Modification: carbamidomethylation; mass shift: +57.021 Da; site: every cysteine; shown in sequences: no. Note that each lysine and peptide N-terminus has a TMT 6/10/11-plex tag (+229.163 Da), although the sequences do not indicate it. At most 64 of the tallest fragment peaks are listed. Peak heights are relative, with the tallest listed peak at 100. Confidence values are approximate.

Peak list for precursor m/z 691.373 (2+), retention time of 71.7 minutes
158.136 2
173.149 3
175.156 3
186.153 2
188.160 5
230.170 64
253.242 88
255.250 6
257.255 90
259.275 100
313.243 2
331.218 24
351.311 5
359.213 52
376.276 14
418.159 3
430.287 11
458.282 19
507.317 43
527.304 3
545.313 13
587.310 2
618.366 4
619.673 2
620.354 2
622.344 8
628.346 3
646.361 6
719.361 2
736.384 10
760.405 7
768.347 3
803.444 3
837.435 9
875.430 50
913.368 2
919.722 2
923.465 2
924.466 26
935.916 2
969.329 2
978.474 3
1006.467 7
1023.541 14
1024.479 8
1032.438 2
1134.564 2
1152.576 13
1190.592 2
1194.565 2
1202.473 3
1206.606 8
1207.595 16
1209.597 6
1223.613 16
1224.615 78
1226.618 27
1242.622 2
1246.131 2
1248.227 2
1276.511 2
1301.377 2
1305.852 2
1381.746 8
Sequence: EVSTNDMK
Chance of being right: 99%
Mods: only the fixed ones
Elemental formula: C52[13C]8H102N12[15N]2O20S
Calculated mass: 1380.7325 Da
Share of listed intensity explained: 43%
Cleavages seen: 7 of 7
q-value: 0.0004
Protein: Small ribosomal subunit protein eS1 (MGAL_10B057105, A0A8B6CX88)
Location: 158-165
Neutral mass: 1380.731 Da
Interpreted peaks: 230.170 = whole tag | 331.218 = a1+ | 359.213 = b1+ | 376.276 = y1+ | 418.159 = int(STND) | 430.287 = a2+ | 458.282 = b2+ | 507.317 = y2+ | 527.304 = b3-H2O+ | 545.313 = b3+ | 618.366 = a4+ | 622.344 = y3+ | 628.346 = b4-H2O+ | 646.361 = b4+ | 719.361 = y4-NH3+ | 736.384 = y4+ | 760.405 = b5+ | 837.435 = y5+ | 875.430 = b6+ | 924.466 = y6+ | 978.474 = a7+ | 1006.467 = b7+ | 1023.541 = y7+ | 1381.746 = precursor+

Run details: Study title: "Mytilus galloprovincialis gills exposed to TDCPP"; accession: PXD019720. Origin (species): Mytilus galloprovincialis. Sample details: run type: fraction series; material: gills; mixed conditions: control, solvent control (acetone) and TDCPP 10 µg/L at 7 and 28 days; extract: high pH reversed-phase peptide fraction; fraction: fraction 3. Digestion protease: trypsin. The instrument in this experiment was LTQ Orbitrap Elite.